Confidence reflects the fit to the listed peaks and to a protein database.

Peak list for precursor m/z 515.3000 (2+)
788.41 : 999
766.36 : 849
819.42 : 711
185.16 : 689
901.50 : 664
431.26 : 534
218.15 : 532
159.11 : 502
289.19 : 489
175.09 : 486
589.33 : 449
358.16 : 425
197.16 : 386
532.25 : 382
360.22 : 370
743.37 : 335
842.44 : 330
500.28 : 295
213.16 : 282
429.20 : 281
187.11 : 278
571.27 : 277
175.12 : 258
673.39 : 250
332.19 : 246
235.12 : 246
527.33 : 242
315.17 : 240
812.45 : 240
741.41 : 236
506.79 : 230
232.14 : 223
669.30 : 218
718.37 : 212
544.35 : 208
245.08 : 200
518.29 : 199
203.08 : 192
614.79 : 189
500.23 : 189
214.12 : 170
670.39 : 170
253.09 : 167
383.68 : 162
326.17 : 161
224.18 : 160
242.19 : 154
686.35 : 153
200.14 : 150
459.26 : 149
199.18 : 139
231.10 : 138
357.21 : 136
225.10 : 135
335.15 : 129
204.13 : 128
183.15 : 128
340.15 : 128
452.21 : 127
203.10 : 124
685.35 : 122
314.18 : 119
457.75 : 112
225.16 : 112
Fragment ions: [(788.41, "y8"), (901.50, "y9"), (431.26, "y5"), (218.15, "y2"), (289.19, "y3"), (358.16, "int. LDE"), (360.22, "y4"), (429.20, "int. DEIA"), (673.39, "y7"), (812.45, "b8"), (741.41, "b7"), (506.79, "precursor-17^2"), (544.35, "y6"), (214.12, "int. AAA"), (224.18, "b2-18"), (242.19, "b2"), (200.14, "y2-18"), (357.21, "b3"), (340.15, "int. LDE-18"), (225.16, "b2-17")]
Leading candidate: KLDEIAAAAK
Probability correct: 99%
Modified residues: none; Calculated mass: 1028.5866 Da; Bond coverage: 8 of 9; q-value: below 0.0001; Source protein: Uncharacterized protein (SPO0311, Q5LXA5); Protein's organism: Ruegeria pomeroyi; Neutral mass: 1028.585 Da; Stretches of unproven order: A9-K10

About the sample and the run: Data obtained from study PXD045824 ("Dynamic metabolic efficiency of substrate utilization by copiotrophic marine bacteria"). The study's record names Alteromonas macleodii and Ruegeria pomeroyi DSS-3. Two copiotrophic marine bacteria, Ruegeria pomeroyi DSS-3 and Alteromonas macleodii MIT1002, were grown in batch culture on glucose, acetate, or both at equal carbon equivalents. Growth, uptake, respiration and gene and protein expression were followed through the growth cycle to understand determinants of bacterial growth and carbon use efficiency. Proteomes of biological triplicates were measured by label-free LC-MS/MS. Experimental condition: strain: DSS-3; material: cells; medium: glucose + acetate. The protein sample was treated with trypsin for digestion. Spectra from Orbitrap Fusion.